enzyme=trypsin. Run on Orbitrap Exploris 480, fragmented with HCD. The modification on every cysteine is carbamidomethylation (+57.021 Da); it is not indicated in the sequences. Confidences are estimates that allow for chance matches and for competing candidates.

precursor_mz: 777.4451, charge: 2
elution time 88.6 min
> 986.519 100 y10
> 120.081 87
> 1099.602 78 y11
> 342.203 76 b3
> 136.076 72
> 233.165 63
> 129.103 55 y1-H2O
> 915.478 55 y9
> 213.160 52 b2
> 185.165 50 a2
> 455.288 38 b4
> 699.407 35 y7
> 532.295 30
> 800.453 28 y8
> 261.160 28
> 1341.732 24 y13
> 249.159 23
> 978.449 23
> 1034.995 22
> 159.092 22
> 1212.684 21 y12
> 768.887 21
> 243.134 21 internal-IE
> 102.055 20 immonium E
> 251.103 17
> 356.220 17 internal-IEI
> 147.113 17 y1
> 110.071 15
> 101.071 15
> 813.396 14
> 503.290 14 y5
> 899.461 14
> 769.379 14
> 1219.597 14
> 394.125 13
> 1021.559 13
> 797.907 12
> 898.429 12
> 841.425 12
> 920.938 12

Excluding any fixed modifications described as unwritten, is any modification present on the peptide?
No.

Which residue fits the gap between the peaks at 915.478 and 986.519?
Observed 71.041, residue mass 71.037, matched to alanine (A).

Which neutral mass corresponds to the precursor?
Mass (neutral) 1552.876 Da, computed as (m/z − 1.00728) × 2.

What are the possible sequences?
#1 VIEILADTPVGEAVK, high, 99%

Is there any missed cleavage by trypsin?
Missed cleavages: none.

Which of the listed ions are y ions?
y1, y5, y7, y8, y9, y10, y11, y12 and y13.

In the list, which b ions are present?
b2, b3 and b4.